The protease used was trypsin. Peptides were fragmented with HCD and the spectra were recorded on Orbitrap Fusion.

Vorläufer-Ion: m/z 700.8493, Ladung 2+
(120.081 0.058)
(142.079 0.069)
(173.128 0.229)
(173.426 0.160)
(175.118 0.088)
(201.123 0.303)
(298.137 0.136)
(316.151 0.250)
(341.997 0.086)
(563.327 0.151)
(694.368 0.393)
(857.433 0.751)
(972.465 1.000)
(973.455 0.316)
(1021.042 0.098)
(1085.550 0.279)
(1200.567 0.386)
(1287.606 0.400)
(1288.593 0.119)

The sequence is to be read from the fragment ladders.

The precursor ion (m/z 700.8493, charge 2+) has a neutral mass of 1399.684 Da.

Start at 19.018 (water plus a proton) and follow the y series from the C-terminus:
y1 175.118: +156.100 = R
y ion 563.327: +388.209 = residues left unassigned
y ion 694.368: +131.041 = M
y ion 857.433: +163.065 = Y
y ion 972.465: +115.032 = D
y ion 1085.550: +113.085 = L/I
y ion 1200.567: +115.017 = D
y ion 1287.606: +87.039 = S
What is left from the last y ion to MH+: 113.09 = L/I

b series, N-terminal end first, starting from the mass of a proton (1.007):
b2 201.123: +200.116 = possibly L/I + S, or T + V (order not shown)
b3 316.151: +115.028 = D

Partial sequence: LSDLDYM(388.209 Da)R. Each L may be isoleucine.

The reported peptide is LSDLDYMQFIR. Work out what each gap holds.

- QFI: calculated 388.211, observed 388.209
Total: 1399.681 Da calculated, 1399.684 Da from the precursor.

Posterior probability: 0.99
Peak assignments: Imm-F 120.081, a2 173.128, y1 175.118, b2 201.123, b3-H2O 298.137, b3 316.151, y4 563.327, y5 694.368, y6 857.433, y7 972.465, y8 1085.550, y9 1200.567, y10 1287.606